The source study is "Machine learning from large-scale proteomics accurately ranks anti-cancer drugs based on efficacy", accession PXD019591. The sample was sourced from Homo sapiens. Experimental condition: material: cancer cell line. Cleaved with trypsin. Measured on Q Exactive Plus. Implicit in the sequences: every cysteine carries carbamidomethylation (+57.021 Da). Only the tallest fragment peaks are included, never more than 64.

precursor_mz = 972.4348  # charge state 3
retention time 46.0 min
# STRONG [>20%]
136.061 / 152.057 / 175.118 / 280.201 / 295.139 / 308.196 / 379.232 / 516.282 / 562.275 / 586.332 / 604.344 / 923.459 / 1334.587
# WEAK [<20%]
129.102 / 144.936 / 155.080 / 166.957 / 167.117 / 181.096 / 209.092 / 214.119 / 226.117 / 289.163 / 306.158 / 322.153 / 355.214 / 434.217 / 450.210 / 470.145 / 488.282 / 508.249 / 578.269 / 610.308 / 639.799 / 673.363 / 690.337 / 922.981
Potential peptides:
1. QPPPLAPQS(ph)PQGGVM(ox)GGSNSNQQQQMR, 90%
PTMs: phosphorylation on S9 and oxidation on M15 | Formula: C115H188N39O44PS2 | Calculated mass: 2914.2851 Da | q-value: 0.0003 | Source protein: Transcriptional coactivator YAP1 (YAP1, P46937) | Order taken from the database: Q1-P2, P3-A6, P7-M15, G16-Q22
Matched peaks: 516.282 b5-NH3, 379.232 int PPLA, 586.332 b6-H2O, 604.344 b6, 1334.587 y12, 175.118 y1, 562.275 y4, 308.196 int PPL, 306.158 y2, 209.092 b2-NH3, 690.337 y5, 434.217 y3, 226.117 b2, 214.119 int GGV